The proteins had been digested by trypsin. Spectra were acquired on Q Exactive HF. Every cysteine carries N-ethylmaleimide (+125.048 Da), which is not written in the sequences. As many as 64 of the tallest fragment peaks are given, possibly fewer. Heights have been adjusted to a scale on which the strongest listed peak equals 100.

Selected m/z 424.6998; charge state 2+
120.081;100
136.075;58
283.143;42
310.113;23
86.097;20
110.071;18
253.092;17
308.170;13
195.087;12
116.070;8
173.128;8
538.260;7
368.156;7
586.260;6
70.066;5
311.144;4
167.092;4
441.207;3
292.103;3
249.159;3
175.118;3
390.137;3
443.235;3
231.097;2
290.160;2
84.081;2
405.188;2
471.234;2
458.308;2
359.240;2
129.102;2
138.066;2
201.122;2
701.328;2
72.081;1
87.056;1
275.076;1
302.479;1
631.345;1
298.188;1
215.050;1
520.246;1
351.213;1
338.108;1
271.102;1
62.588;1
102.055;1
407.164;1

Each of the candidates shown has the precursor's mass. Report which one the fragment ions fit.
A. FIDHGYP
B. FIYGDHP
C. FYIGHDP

Result: C, FYIGHDP. b and y ions with a match: 2 for A, 3 for B and 5 for C.

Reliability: 95%
Peak annotations:
70.066,imm P
86.097,imm L/I
110.071,imm H
116.070,y1+
120.081,imm F
136.075,imm Y
167.092,GH-CO internal
195.087,GH internal
231.097,y2+
253.092,HD internal
283.143,a2+
308.170,IGH internal
310.113,GHD internal
368.156,y3+
407.164,y4-H2O+
471.234,YIGH internal
520.246,y5-H2O+
538.260,y5+
701.328,y6+